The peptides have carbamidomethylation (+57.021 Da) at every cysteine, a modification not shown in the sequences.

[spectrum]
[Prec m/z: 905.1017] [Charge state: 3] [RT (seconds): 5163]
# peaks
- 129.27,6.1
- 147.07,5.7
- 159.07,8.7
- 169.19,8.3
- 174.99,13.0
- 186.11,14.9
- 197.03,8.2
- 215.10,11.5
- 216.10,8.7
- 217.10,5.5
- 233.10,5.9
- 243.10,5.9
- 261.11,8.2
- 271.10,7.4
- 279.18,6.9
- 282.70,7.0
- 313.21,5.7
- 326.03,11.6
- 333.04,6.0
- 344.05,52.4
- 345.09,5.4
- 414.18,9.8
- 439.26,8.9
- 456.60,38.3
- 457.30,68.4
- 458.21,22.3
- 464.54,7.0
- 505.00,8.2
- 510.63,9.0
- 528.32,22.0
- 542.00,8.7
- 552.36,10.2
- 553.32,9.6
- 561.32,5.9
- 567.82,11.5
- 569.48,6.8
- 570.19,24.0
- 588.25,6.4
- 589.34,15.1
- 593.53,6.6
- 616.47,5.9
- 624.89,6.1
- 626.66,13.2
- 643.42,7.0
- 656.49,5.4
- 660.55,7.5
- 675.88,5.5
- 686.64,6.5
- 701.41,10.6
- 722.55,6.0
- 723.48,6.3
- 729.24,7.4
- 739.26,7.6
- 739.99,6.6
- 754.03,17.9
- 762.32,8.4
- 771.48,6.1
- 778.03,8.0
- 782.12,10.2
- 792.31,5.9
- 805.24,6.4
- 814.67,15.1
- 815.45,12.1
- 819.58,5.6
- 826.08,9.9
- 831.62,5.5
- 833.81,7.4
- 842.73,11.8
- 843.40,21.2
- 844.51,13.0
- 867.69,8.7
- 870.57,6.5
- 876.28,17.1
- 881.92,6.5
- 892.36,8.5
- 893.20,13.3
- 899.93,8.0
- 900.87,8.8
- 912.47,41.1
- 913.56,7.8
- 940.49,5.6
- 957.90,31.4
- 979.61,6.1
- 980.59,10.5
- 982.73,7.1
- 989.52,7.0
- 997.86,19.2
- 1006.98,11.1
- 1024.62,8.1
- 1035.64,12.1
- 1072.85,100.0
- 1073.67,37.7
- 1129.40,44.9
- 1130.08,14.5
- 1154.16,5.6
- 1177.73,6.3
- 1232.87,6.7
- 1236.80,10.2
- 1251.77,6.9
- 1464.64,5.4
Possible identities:
1. [Carbamyl]-DGQLIMVDDERFPLEPGETPQQR (85%)
2. anything else (15%)
Modified residues: carbamylation on the N-terminus
Monoisotopic mass: 2712.2813 Da
Precursor mass error: +0.7 ppm
Bonds covered: 13 of 22
Source protein: Sulfate adenylyltransferase subunit 2 (cysD, A9W4X2)
Protein's organism: Methylorubrum extorquens
Observed mass: 2712.283 Da
Order not shown by the fragments: G2-Q3, R11-F12, P13-E15, P16-T19, P20-Q22
Peak annotations: b1 (159.07); y1 (174.99); b3-H2O (326.03); b3 (344.05); y3-NH3 (414.18); b4-H2O (439.26); y8^2 (456.60); b4 (457.30); b4 iso1 (458.21); y4 (528.32); b5-H2O (552.36); b5 (570.19); y11^2 (626.66); b6 (701.41); y13^2 (778.03); y14^2 (842.73); y15^2 (899.93); y8 (912.47); y8 iso1 (913.56); y16^2 (957.90); y17^2 (1006.98); y18^2 (1072.85); y19^2 (1129.40); y11 (1251.77)

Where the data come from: The material is from Methylorubrum extorquens PA1. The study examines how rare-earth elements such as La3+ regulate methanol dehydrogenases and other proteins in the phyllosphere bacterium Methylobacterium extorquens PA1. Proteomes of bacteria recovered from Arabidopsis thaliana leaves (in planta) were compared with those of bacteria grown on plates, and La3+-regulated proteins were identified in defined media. Recorded for this sample: strain: PA1; material: bacterial cells. Peptides were generated by digestion with trypsin. Which instrument and fragmentation? Orbitrap Fusion and HCD. The fragment scans are low resolution (about ±0.5 m/z).